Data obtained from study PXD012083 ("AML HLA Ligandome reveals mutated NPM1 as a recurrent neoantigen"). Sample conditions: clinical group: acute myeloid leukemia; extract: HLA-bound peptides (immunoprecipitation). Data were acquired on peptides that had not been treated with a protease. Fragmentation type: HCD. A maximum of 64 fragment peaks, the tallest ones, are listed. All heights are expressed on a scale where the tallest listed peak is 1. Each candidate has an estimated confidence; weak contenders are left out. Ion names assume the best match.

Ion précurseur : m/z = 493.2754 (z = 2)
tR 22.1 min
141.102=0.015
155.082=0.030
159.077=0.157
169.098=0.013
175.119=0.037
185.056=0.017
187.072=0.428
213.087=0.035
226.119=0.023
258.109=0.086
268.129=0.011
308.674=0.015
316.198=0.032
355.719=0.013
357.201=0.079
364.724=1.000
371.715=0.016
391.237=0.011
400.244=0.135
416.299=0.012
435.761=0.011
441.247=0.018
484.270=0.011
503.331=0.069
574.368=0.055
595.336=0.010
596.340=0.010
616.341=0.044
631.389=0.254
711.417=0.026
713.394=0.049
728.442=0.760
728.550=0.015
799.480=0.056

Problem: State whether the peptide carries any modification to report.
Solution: No, there is none to report.

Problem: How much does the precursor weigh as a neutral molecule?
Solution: 984.536 Da, calculated as (m/z − 1.00728) × 2.

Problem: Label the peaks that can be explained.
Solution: 364.724 is y7 2+; 728.442 is y7; 187.072 is b2; 631.389 is y6; 159.077 is a2; 400.244 is y8 2+; 258.109 is b3; 503.331 is y4; 799.480 is y8; 574.368 is y5; 175.119 is y1; 316.198 is y6 2+; 155.082 is internal-PG; 711.417 is y7-NH3; 226.119 is internal-APG; 441.247 is internal-PGASK; 141.102 is internal-AP-CO; 169.098 is internal-AP; 355.719 is y7-H2O 2+; 416.299 is y3; 484.270 is precursor-H2O 2+; 391.237 is y8-H2O 2+; 435.761 is y9 2+

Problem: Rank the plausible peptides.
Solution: DAAPGASKLR (prob. 99%)

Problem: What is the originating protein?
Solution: Cyclic GMP-AMP synthase (CGAS, Q8N884), residues 157 to 166.